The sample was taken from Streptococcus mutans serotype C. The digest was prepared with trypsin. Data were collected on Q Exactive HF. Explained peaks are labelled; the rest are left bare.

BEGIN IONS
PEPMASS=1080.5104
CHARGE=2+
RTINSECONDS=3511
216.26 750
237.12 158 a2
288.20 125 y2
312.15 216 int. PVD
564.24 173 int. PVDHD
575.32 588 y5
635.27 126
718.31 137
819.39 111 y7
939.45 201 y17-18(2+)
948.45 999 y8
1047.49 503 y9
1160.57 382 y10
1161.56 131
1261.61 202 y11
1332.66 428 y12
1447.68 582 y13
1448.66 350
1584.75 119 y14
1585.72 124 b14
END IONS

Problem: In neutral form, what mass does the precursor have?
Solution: In daltons, 2159.006, from (m/z − 1.00728) × 2.

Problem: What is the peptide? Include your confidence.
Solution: TYPVDHDATIVEEDGTEIR 0.99

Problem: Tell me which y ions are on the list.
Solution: y2, y5, y7, y8, y9, y10, y11, y12, y13 and y14.

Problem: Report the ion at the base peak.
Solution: The signal at m/z 948.45 is annotated y8: the last 8 residues (EEDGTEIR), charge 1+.